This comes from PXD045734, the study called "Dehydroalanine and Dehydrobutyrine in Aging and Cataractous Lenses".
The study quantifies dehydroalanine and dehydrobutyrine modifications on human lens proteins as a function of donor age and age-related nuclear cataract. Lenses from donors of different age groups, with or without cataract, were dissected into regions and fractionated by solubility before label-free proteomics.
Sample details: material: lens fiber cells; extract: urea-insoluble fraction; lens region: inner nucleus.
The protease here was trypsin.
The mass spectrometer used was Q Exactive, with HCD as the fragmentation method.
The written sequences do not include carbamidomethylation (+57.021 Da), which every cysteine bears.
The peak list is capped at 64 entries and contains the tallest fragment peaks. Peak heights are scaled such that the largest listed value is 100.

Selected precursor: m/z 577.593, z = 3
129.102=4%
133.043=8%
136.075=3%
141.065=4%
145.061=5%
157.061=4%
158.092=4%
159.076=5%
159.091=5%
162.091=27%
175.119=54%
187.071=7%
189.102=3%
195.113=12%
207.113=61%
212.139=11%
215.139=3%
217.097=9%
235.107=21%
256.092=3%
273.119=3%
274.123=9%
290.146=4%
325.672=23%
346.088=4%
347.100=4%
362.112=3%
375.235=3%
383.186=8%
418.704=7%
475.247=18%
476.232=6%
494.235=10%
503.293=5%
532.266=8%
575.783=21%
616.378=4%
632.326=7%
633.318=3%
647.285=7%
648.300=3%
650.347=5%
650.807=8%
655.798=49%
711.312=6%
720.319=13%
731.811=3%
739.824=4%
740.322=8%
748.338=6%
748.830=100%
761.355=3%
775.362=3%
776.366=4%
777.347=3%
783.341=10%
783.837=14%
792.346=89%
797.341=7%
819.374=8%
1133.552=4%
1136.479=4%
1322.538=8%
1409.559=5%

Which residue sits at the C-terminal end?
R, arginine.

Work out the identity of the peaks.
175.119 y1+ +R | 290.146 y2+ +D | 494.235 y4+ +GF | 325.672 y5++ +R | 383.186 y6++ +D | 418.704 y7++ +A | 475.247 y8++ +L | 532.266 y9++ +N | 575.783 y10++ +S | 655.798 y11++ +C | 720.319 y12++ +E | 748.830 y13++ +G | 792.346 y14++ +S | 235.107 b2+ +FS | 158.092 y1-NH3+ | 273.119 y2-NH3+ | 632.326 y5-H2O+ | 748.338 y6-NH3+ | 819.374 y7-NH3+ | 647.285 y11-NH3++ | 711.312 y12-H2O++ | 739.824 y13-H2O++ | 740.322 y13-NH3++ | 783.341 y14-H2O++ | 783.837 y14-NH3++ | 217.097 b2-H2O+ | 207.113 a2+ | 145.061 SG internal | 159.076 GE-CO internal | 187.071 GE internal | 347.100 GEC internal | 362.112 CSN internal | 133.043 imm C(cam)

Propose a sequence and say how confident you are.
FSGECSNLADRGFDR
Estimated confidence: 99%
Could also be: none in contention

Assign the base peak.
m/z: 748.830 | Ion: y13++ | Description: the last 13 residues (GECSNLADRGFDR), charge 2+

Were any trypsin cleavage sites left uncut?
1, on the C-terminal side of R11.

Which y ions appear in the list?
y1, y2, y4, y5, y6, y7, y8, y9, y10, y11, y12, y13 and y14.